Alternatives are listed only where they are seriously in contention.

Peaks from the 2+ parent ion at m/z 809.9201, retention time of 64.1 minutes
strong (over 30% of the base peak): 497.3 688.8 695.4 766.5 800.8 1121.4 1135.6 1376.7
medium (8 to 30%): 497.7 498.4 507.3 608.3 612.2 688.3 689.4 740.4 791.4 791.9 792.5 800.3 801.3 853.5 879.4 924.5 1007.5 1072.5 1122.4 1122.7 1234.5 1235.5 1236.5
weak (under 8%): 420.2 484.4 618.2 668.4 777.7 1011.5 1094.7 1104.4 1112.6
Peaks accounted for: [(420.2, "y_4"), (507.3, "y_5"), (608.3, "y_6"), (695.4, "y_7"), (766.5, "y_8"), (879.4, "y_9"), (1007.5, "y_10"), (1135.6, "y_11"), (618.2, "y_12 2+"), (1376.7, "y_14"), (688.8, "y_14 2+"), (484.4, "b_5"), (612.2, "b_6"), (740.4, "b_7"), (853.5, "b_8"), (924.5, "b_9"), (1011.5, "b_10"), (1112.6, "b_11"), (1094.7, "b_11-H2O"), (800.8, "precursor-H2O 2+")]
Assignment: LEAAVQQLASTSSSAR - high
Modified residues: none; Chemical formula: C66H115N21O26; Calculated mass: 1617.8322 Da; Mass error: -4.1 ppm; From protein: Protein kinase domain-containing protein (AB1Y20_016523, A0AB34ID12); Residues: 349-364; Taxon: Prymnesium parvum; Precursor neutral mass: 1617.826 Da

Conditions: Material from Prymnesium parvum was analysed. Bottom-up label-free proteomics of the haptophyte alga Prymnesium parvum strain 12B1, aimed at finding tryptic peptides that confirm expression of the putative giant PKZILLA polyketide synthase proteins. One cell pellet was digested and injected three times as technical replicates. The protease here was trypsin. Fragmentation was carried out by CID, with Orbitrap Fusion as the instrument. Expect fragment mass errors of up to 0.5 m/z.